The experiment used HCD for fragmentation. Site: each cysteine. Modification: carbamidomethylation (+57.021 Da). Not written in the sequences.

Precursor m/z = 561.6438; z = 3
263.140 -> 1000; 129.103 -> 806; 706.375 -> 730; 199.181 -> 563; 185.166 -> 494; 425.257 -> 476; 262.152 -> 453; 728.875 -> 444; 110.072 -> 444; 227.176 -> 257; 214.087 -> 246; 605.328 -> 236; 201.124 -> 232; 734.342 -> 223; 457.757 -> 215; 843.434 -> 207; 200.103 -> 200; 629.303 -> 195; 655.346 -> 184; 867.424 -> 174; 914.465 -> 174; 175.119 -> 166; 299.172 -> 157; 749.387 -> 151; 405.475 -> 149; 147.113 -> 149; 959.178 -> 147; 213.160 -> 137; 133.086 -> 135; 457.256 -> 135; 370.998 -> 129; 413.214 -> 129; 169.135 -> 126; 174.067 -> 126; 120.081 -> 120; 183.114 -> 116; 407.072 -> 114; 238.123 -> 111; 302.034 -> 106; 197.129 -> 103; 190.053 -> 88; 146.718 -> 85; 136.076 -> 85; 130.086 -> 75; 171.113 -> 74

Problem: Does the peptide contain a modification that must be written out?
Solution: No modification to report.

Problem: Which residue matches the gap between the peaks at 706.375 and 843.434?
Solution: Observed 137.059, residue mass 137.059, matched to histidine (H).

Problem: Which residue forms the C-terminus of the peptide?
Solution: R (arginine).

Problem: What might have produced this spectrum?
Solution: IIAKDEVAHTLTESR (confidence 99%)

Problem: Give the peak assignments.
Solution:
m/z 175.119: y(1)
m/z 262.152: y(2)
m/z 605.328: y(5)
m/z 706.375: y(6)
m/z 843.434: y(7)
m/z 914.465: y(8)
m/z 629.303: y(11)++
m/z 728.875: y(13)++
m/z 227.176: b(2)
m/z 413.214: y(7)-H2O++
m/z 199.181: a(2)
m/z 110.072: immonium H

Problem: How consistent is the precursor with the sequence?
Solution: The calculated m/z is 561.6406, so the error is +5.7 ppm.

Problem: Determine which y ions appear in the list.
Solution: y1, y2, y5, y6, y7, y8, y11 and y13.

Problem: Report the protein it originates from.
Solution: RAC-gamma serine/threonine-protein kinase (AKT3, Q9Y243), residues 184 to 198.

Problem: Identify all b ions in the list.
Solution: b2.